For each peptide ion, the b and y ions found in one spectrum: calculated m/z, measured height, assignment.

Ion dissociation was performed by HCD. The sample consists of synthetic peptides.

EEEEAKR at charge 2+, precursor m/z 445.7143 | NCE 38
175.12 999 y1
259.09 98 b2
303.21 184 y2
374.25 446 y3
503.29 344 y4
632.34 500 y5

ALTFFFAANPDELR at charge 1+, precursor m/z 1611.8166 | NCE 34
175.12 466 y1
185.13 26 b2
286.18 95 b3
288.20 639 y2
417.25 999 y3
433.24 68 b4
532.27 35 y4
580.31 124 b5
629.33 309 y5
727.38 81 b6
743.37 94 y6
798.42 94 b7
814.41 91 y7
869.46 111 b8
885.44 96 y8
983.50 44 b9
1032.51 52 y9
1179.58 77 y10
1326.65 61 y11
1427.70 31 y12

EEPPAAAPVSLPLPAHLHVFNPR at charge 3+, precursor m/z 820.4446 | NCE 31
175.12 36 y1
259.09 236 b2
272.17 93 y2
356.15 32 b3
385.21 32 y6(2+)
386.21 46 y3
441.75 27 y7(2+)
453.20 15 b4
510.28 145 y8(2+)
524.24 14 b5
533.28 134 y4
594.33 576 y10(2+)
595.27 78 b6
632.35 117 y5
650.87 19 y11(2+)
666.31 168 b7
699.39 449 y12(2+)
755.94 88 y13(2+)
769.41 386 y6
799.45 165 y14(2+)
848.99 39 y15(2+)
882.49 152 y7
897.51 999 y16(2+)
933.03 213 y17(2+)
968.55 120 y18(2+)
1004.07 63 y19(2+)
1019.55 89 y8
1052.59 266 y20(2+)
1090.59 52 y9
1101.12 99 y21(2+)
1187.64 341 y10
1300.73 37 y11
1397.78 416 y12
1510.86 23 y13
1597.90 32 y14
1794.02 21 y16

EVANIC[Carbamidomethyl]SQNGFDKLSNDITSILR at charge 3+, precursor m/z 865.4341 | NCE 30
175.12 172 y1
229.12 300 b2
288.20 68 y2
300.16 86 b3
401.29 23 y3
414.20 197 b4
488.32 100 y4
527.28 121 b5
589.37 239 y5
630.37 91 y11(2+)
687.88 59 y12(2+)
702.45 197 y6
789.93 78 y14(2+)
817.48 151 y7
846.95 148 y15(2+)
910.98 83 y16(2+)
931.52 155 y8
954.49 475 y17(2+)
1018.55 379 y9
1034.51 999 y18(2+)
1091.05 266 y19(2+)
1131.64 156 y10
1148.07 219 y20(2+)
1183.59 275 y21(2+)
1259.73 73 y11
1374.76 70 y12
1578.85 40 y14

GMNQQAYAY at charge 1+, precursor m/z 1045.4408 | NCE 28
182.08 30 y1
189.07 163 b2
253.12 86 y2
303.11 378 b3
416.18 150 y3
431.17 722 b4
559.23 628 b5
615.28 179 y5
630.27 999 b6
743.34 45 y6
793.33 645 b7
864.37 474 b8

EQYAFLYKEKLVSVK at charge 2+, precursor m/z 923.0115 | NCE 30
147.11 413 y1
246.18 272 y2
258.11 999 b2
333.21 854 y3
421.17 570 b3
432.28 307 y4
492.21 343 b4
545.37 200 y5
603.88 59 y10(2+)
639.28 206 b5
673.46 215 y6
677.41 119 y11(2+)
712.93 157 y12(2+)
752.36 207 b6
794.46 437 y13(2+)
802.50 290 y7
849.96 104 b14(2+)
858.49 67 y14(2+)
930.60 427 y8
1093.66 729 y9
1172.56 64 b9
1206.75 484 y10
1300.66 56 b10
1353.81 388 y11
1413.74 61 b11
1424.85 279 y12
1512.81 56 b12

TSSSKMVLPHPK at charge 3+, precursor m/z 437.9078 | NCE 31
147.11 151 y1
189.09 241 b2
191.12 13 y3(2+)
239.64 111 y4(2+)
244.17 999 y2
246.13 7 b5(2+)
296.18 19 y5(2+)
361.18 8 b7(2+)
363.15 11 b4
381.22 234 y3
411.24 10 y7(2+)
417.72 7 b8(2+)
475.29 89 y8(2+)
478.28 931 y4
491.25 75 b5
518.80 69 y9(2+)
562.32 237 y10(2+)
583.31 7 b11(2+)
591.36 290 y5
605.83 291 y11(2+)
622.29 181 b6
690.43 261 y6
721.35 232 b7
821.47 314 y7
834.44 35 b8
931.49 9 b9
949.57 27 y8

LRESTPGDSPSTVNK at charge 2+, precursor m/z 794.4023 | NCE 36
147.11 143 y1
261.16 455 y2
270.19 34 b2
360.22 113 y3
399.24 17 b3
461.27 61 y4
472.23 94 b9(2+)
486.27 34 b4
520.75 17 b10(2+)
564.27 13 b11(2+)
587.31 306 b5
645.36 94 y6
732.39 100 y7
741.39 52 b7
856.42 999 b8
943.45 539 b9
1001.49 91 y10
1127.53 80 b11
1228.58 150 b12
1327.65 99 b13
1441.69 56 b14

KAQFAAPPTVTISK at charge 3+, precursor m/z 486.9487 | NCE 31
147.11 91 y1
200.14 26 b2
234.14 129 y2
238.14 11 b4(2+)
273.66 88 b5(2+)
309.17 21 b6(2+)
328.20 65 b3
347.23 49 y3
357.70 13 b7(2+)
373.23 183 y7(2+)
421.75 772 y8(2+)
448.28 118 y4
456.75 8 b9(2+)
475.27 231 b4
546.30 310 b5
556.81 9 b11(2+)
566.32 6 y11(2+)
617.34 999 b6
648.39 147 y6
714.39 43 b7
745.45 628 y7
842.50 189 y8
912.49 9 b9
913.54 16 y9

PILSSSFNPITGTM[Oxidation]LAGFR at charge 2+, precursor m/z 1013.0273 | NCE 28
175.12 108 y1
211.14 297 b2
324.23 230 b3
379.21 122 y3
411.26 134 b4
450.25 97 y4
498.29 64 b5
585.32 65 b6
590.31 57 y11(2+)
710.37 58 y6
732.39 65 b7
811.41 54 y7
846.44 295 b8
851.42 40 y16(2+)
868.43 232 y8
907.96 71 y17(2+)
969.48 288 y9
1056.57 97 b10
1082.57 68 y10
1157.62 50 b11
1179.62 999 y11
1293.66 347 y12
1440.73 150 y13
1527.76 125 y14
1614.79 108 y15
1701.83 114 y16

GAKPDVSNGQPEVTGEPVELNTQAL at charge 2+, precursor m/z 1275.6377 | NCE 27
132.10 42 y1
257.16 21 b3
331.20 126 y3
432.25 104 y4
469.24 73 b5
546.29 108 y5
568.31 183 b6
655.34 84 b7
659.37 114 y6
769.38 93 b8
783.87 19 b16(2+)
788.41 89 y7
826.41 230 b9
881.93 22 b18(2+)
946.46 61 b19(2+)
954.46 999 b10
984.54 679 y9
1003.00 87 b20(2+)
1051.52 130 b11
1060.02 60 b21(2+)
1110.54 95 b22(2+)
1113.58 30 y10
1170.60 103 y11
1174.57 98 b23(2+)
1180.56 164 b12
1210.09 218 b24(2+)
1271.65 152 y12
1279.63 507 b13
1370.72 26 y13
1380.68 241 b14
1437.70 88 b15
1566.74 778 b16
1596.81 373 y15
1762.86 171 b18
1781.89 20 y17
1891.90 102 b19

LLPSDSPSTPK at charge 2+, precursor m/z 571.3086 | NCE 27
147.11 1 y1
227.18 57 b2
244.17 17 y2
458.22 999 y9(2+)
514.77 20 y10(2+)
529.30 15 y5
616.33 19 y6
731.36 38 y7
818.39 55 y8
898.45 1 b9
915.44 268 y9
1028.53 1 y10

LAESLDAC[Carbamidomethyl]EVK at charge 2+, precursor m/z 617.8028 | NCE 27
147.11 393 y1
185.13 999 b2
246.18 188 y2
314.17 191 b3
401.20 178 b4
535.25 147 y4
561.26 174 y10(2+)
606.29 352 y5
700.35 175 b7
721.32 746 y6
834.40 403 y7
921.43 735 y8
1050.48 950 y9
1121.51 354 y10